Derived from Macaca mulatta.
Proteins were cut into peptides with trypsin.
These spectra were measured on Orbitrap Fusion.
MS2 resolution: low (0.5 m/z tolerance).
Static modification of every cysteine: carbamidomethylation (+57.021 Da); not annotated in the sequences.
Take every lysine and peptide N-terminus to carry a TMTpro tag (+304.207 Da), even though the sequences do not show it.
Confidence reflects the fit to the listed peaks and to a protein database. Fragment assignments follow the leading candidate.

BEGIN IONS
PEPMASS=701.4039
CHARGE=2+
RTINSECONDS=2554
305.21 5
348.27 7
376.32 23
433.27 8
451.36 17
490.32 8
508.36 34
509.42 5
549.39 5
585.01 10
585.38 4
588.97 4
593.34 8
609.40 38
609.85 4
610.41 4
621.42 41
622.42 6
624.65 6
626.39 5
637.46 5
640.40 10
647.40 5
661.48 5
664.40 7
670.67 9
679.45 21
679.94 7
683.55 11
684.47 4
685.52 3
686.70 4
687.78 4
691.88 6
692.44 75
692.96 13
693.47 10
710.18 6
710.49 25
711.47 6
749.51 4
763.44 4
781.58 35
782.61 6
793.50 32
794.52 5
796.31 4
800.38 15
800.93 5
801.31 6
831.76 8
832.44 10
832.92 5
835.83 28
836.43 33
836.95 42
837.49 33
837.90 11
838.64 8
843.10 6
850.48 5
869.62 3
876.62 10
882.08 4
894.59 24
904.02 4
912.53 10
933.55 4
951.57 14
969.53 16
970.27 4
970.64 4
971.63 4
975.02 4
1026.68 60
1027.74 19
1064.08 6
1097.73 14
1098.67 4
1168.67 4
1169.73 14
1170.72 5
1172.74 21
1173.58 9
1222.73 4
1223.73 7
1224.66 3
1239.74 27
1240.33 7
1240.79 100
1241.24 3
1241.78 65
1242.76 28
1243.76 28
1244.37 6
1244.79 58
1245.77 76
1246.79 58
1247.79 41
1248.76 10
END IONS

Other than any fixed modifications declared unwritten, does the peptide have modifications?
Nope.

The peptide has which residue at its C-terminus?
K, lysine.

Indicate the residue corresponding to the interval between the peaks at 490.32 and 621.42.
The step is 131.10; methionine (M) has residue mass 131.04 and matches it.

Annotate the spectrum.
y1	451.36
y2	508.36
y3	609.40
y4	710.49
y5	781.58
y6	912.53
y7	969.53
y8	1026.68
b1	376.32
b2	433.27
b3	490.32
b4	621.42
b6	793.50
b8	951.57
y5-H2O	763.44
b7-H2O	876.62
b8-H2O	933.55
a1	348.27
a5	664.40
b7 or y6-H2O	894.59
y2 iso1	509.42
b4 iso1	622.42
y4 iso1	711.47
y5 iso1	782.61
b6 iso1	794.52
y8 iso1	1027.74

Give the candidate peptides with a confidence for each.
1. AGGMATTGK [99%]

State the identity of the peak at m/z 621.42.
Identity of m/z 621.42: b4 - the first 4 residues (AGGM), charge 1+.